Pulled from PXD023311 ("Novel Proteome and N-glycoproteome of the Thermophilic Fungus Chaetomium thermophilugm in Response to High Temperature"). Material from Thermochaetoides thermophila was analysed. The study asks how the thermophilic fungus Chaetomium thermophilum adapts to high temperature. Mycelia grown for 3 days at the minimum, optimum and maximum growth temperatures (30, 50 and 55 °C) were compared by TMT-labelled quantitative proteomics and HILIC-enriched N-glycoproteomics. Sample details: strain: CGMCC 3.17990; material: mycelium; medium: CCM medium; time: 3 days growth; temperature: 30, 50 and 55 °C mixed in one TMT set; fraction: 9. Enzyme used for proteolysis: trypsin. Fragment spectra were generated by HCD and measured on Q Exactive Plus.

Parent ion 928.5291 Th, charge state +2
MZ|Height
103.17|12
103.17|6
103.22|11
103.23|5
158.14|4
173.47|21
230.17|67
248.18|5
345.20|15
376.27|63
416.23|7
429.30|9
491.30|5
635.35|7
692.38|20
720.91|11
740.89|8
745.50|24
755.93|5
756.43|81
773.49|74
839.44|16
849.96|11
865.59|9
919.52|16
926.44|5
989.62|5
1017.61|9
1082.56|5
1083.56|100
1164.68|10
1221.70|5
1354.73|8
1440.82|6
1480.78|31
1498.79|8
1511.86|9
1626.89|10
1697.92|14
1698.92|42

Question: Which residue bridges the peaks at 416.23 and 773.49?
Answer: The separation is 357.26, consistent with lysine (K) with a TMT 6/10/11-plex tag at residue mass 357.26.

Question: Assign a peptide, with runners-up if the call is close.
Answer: {"[TMT6plex]-DAK[TMT6plex]PFFGGSDK[TMT6plex]": 0.99}

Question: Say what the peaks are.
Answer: 230.17 -> cleaved tag, 345.20 -> b1, 376.27 -> y1, 416.23 -> b2, 429.30 -> int(AK[TMT6plex]), 491.30 -> y2, 635.35 -> y4, 692.38 -> y5, 720.91 -> y9(2+), 740.89 -> b10(2+), 745.50 -> a3, 756.43 -> y10(2+), 773.49 -> b3, 839.44 -> y6, 919.52 -> precursor-H2O(2+), 989.62 -> a5, 1017.61 -> b5, 1083.56 -> y8, 1164.68 -> b6, 1221.70 -> b7, 1440.82 -> y9, 1480.78 -> b10, 1511.86 -> y10